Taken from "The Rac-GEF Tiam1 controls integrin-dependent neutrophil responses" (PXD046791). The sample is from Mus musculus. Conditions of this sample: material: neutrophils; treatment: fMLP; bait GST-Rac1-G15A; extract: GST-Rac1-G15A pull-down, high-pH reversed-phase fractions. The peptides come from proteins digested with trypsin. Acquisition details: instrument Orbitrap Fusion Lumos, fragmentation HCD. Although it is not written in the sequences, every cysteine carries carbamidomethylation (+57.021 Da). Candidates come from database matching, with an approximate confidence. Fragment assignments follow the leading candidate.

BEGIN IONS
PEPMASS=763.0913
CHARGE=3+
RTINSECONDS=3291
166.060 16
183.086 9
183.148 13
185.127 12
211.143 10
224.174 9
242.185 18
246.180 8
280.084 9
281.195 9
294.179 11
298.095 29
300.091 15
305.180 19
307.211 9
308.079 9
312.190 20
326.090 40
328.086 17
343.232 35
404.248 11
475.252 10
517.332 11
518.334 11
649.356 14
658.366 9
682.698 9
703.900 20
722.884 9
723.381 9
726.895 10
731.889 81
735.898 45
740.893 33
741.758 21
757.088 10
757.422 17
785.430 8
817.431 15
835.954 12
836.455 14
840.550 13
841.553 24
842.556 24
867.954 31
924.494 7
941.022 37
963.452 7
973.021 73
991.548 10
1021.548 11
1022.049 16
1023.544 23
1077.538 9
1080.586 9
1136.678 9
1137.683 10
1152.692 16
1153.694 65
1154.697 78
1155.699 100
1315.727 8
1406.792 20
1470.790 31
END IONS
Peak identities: nothing assigned
Best match: unknown